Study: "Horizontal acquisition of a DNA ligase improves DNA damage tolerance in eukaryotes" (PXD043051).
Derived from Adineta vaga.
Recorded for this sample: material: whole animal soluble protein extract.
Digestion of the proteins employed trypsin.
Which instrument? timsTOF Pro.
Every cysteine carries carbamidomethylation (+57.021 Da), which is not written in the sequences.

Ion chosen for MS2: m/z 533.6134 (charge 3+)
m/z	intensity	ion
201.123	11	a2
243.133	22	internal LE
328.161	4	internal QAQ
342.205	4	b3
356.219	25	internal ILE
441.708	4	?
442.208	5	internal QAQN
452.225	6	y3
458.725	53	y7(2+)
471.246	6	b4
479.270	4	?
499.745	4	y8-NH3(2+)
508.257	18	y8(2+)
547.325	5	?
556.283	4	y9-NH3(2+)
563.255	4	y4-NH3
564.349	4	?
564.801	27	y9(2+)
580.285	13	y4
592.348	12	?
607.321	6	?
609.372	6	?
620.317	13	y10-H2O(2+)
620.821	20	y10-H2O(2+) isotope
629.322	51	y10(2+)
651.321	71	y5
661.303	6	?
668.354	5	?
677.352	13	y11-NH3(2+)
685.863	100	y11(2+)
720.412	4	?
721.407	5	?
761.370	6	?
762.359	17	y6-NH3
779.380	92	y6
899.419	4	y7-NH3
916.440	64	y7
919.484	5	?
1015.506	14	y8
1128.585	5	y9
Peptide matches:
  DILELVHQAQNYR | 99%
PTMs: none
Formula: C70H111N21O22
Calculated mass: 1597.8213 Da
Intensity explained: 90%
Backbone bonds with an ion: 9 of 12
From protein: Ribosomal protein eL8/eL30/eS12/Gadd45 domain-containing protein (BJG266_LOCUS42, A0A813YWD1)
Location: 22-34
Order not fixed by the main ion series: D1-I2, N11-R13